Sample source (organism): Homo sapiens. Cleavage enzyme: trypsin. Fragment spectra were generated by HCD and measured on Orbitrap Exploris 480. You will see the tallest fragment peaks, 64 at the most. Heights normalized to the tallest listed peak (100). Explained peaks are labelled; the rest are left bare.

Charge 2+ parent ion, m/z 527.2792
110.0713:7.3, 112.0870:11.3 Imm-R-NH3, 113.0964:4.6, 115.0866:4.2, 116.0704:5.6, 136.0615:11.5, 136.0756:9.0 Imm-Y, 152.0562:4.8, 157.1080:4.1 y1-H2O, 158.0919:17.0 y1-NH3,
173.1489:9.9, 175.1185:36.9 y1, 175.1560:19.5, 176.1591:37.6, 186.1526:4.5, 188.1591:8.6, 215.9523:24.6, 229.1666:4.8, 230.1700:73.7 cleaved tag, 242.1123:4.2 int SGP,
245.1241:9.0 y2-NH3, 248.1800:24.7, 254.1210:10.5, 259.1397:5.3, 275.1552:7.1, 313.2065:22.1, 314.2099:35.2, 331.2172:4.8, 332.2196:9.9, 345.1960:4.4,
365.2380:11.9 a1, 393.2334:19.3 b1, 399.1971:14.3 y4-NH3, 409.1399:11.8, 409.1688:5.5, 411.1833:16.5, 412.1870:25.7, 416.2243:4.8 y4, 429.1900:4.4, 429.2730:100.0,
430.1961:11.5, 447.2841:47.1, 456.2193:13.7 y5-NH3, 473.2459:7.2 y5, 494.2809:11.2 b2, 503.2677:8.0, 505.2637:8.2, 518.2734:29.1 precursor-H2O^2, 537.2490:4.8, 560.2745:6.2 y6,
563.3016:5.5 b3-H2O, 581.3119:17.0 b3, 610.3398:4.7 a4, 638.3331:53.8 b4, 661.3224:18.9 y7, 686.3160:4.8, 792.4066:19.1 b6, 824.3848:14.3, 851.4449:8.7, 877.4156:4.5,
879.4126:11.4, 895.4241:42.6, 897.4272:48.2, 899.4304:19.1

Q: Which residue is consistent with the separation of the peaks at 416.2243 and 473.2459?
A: Measured gap 57.0216 versus residue mass 57.0215: a match to glycine (G).

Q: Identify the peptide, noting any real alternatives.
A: {"[+229.1629]-YTSGPGSR": 0.99}

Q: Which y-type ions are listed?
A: y1, y4, y5, y6 and y7.

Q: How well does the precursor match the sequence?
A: From the calculated m/z, 527.2800, an error of -1.4 ppm follows.